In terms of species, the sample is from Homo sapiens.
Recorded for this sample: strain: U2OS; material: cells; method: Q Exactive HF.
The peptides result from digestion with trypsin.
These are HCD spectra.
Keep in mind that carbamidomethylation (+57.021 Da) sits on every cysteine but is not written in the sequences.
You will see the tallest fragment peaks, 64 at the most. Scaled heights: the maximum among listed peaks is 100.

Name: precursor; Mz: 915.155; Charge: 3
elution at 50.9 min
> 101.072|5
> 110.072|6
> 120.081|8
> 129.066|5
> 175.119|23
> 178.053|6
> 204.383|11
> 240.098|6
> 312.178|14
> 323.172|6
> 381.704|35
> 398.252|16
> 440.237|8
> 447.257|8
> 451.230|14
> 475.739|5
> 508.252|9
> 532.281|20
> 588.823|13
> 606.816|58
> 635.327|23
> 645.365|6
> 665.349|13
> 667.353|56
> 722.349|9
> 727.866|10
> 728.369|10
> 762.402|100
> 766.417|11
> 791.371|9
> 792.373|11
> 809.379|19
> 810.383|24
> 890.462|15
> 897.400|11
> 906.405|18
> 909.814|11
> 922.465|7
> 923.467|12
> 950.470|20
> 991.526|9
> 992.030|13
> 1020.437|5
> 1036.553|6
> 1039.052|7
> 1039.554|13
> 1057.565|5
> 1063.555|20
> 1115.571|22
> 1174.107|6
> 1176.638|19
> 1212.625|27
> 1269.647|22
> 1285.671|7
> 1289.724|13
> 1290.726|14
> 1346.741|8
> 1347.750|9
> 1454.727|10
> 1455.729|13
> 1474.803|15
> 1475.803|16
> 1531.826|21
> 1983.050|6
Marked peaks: 175.12 [y1+ +R] | 312.18 [y2+ +H] | 440.24 [y3+ +Q] | 665.35 [y5+ +PQ] | 762.40 [y6+ +P] | 381.70 [y6++] | 890.46 [y7+ +Q] | 1115.57 [y9+ +PQ] | 1212.63 [y10+ +P] | 606.82 [y10++] | 1269.65 [y11+ +G] | 635.33 [y11++] | 1454.73 [y13+ +GQ] | 727.87 [y13++] | 1039.05 [y19++] | 129.07 [b2+ +GA] | 398.25 [b4+ +LR] | 667.35 [b7+ +PGN[Deamidated]] | 950.47 [b10+ +GPE] | 475.74 [b10++] | 1063.56 [b11+ +I] | 532.28 [b11++] | 1176.64 [b12+ +L] | 588.82 [b12++] | 1289.72 [b13+ +L] | 645.37 [b13++] | 1346.74 [b14+ +G] | 1474.80 [b15+ +Q] | 1531.83 [b16+ +G] | 766.42 [b16++] | 991.53 [b20++] | 101.07 [a2+] | 323.17 [internal PPQ] | 451.23 [internal PPQQ] | 110.07 [H immonium] | 728.37 [y13++ 13C] | 992.03 [b20++ 13C] | 1039.55 [y19++ 13C] | 1290.73 [b13+ 13C] | 1347.75 [b14+ 13C] | 1455.73 [y13+ 13C] | 1475.80 [b15+ 13C]
Possible identities: {"GALRPGN[Deamidated]GPEILLGQGPPQQPPQQHR": "almost certain"}
Mods: deamidation on N7
Formula: C119H191N39O36
Organism: Homo sapiens
Neutral mass: 2742.443 Da
Stretches of unproven order: G1-A2, L3-R4, P5-N7, G8-E10, P18-Q19, P22-Q23